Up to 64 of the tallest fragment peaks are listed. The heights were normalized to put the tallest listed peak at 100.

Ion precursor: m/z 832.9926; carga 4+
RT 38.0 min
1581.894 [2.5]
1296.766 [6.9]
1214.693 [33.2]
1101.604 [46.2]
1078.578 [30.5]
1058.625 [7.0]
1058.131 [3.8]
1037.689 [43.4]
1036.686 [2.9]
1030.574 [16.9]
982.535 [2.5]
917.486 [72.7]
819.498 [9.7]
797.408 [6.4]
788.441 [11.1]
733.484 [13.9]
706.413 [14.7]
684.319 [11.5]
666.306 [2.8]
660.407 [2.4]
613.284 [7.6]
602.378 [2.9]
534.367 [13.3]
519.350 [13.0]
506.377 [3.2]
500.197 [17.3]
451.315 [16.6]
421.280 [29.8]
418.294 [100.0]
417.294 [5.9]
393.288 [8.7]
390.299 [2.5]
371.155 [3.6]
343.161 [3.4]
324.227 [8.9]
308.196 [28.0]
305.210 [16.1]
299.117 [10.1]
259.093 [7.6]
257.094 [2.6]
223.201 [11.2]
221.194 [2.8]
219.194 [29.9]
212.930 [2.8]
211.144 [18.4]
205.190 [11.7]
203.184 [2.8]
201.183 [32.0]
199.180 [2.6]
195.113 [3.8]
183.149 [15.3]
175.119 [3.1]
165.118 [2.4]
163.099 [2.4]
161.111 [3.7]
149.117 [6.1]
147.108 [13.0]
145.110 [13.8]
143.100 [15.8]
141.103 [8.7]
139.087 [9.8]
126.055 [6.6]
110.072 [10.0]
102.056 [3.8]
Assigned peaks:
| m/z | ion |
|---|---|
| 102.056 | Imm-E |
| 183.149 | internal LP-CO |
| 195.113 | internal PP |
| 211.144 | internal LP |
| 259.093 | internal EE |
| 305.210 | intact tag |
| 308.196 | internal LPP |
| 324.227 | internal PII |
| 343.161 | internal GDLG |
| 371.155 | internal PSGE |
| 390.299 | a1 |
| 418.294 | b1 |
| 421.280 | internal LPPI |
| 451.315 | y1 |
| 500.197 | internal PSGEE |
| 519.350 | y4++ |
| 602.378 | b3 |
| 613.284 | internal PSGEEI |
| 788.441 | b5 |
| 917.486 | b6 |
| 1030.574 | b7 |
| 1037.689 | y4 |
| 1058.131 | y15++ |
| 1058.625 | y15++ M+1 |
| 1101.604 | b8 |
| 1214.693 | b9 |
| 1296.766 | y7 |
| 1581.894 | y10 |
Sequence: (+304.21)-LPSGEEIALPPIILGDLGSDPGK(+304.21)K(+304.21) [0.90]
Monoisotopic mass: 3327.9422 Da
Precursor mass error: -0.3 ppm
Explained intensity: 62%
Bonds covered: 11 of 23
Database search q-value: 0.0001
Organism: Acanthochromis polyacanthus
Order taken from the database: P2-S3, G4-E5, P10-L14, G15-L17, G18-D20, P21-K23

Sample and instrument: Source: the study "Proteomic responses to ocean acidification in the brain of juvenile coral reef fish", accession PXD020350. Organism: Acanthochromis polyacanthus. Sample details: material: whole brain; time: juvenile, 5 weeks old; extract: protein, tryptic peptides, SCX fractionated; mixed channels: control and elevated CO2 (short-term, long-term, inter-generational) for sensitive and tolerant parental phenotypes. Digestion: trypsin. Acquired on Q Exactive HF.